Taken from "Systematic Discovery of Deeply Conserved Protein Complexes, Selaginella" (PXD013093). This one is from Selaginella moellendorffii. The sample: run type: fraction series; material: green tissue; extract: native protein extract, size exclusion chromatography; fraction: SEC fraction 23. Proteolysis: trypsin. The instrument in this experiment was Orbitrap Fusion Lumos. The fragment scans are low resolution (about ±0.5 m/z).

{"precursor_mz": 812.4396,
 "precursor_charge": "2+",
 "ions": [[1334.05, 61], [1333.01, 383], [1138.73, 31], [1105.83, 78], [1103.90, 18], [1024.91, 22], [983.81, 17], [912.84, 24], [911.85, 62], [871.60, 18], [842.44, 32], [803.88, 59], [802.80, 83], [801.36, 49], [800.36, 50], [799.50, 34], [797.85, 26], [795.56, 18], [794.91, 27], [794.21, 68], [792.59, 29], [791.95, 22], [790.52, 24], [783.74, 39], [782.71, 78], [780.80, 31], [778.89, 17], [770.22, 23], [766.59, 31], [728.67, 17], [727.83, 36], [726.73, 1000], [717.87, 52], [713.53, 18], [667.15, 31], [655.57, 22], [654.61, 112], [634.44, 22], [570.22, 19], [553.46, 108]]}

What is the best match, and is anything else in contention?
GDPSENLEKPIVAVR, 0.99

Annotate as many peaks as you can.
654.61 = y6, 655.57 = y6 iso1, 713.53 = b7, 726.73 = y13++, 782.71 = y7, 783.74 = y7 iso1, 842.44 = b8, 911.85 = y8, 912.84 = y8 iso1, 1024.91 = y9, 1138.73 = y10, 1333.01 = b13-H2O, 1334.05 = b13-H2O iso1

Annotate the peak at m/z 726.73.
You are looking at y13++ at m/z 726.73, which corresponds to the last 13 residues (PSENLEKPIVAVR), charge 2+.

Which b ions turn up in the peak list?
b7 and b8.

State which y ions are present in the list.
y6, y7, y8, y9, y10 and y13.

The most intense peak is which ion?
mz=726.73; ion=y13++; description=the last 13 residues (PSENLEKPIVAVR), charge 2+